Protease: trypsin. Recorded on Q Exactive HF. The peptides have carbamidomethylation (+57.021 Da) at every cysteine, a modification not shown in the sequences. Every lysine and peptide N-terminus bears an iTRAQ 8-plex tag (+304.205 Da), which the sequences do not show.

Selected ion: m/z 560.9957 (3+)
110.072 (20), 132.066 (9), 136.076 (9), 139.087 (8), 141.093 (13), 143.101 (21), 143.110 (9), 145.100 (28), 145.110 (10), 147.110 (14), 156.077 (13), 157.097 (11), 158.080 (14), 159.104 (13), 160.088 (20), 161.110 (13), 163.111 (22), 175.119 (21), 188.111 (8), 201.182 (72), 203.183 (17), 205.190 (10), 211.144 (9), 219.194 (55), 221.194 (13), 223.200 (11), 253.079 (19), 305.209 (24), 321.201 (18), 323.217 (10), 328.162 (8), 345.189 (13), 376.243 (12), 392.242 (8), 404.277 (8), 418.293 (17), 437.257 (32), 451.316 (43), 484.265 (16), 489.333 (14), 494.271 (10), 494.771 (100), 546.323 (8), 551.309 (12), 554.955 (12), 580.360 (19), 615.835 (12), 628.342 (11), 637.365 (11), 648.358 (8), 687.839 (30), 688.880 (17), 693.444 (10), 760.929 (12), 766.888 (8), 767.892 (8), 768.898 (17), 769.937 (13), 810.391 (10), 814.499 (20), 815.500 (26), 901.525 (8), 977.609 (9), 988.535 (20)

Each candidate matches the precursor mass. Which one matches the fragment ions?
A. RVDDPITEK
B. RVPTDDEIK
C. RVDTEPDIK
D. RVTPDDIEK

Option D. Totals of matched b and y ions: 4 for A, 6 for B, 2 for C and 8 for D.

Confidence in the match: 95%
Fragment annotation: 451.32 y1 | 580.36 y2 | 693.44 y3 | 437.26 b5(2+) | 988.54 b6 | 494.77 b6(2+) | 551.31 b7(2+) | 615.84 b8(2+)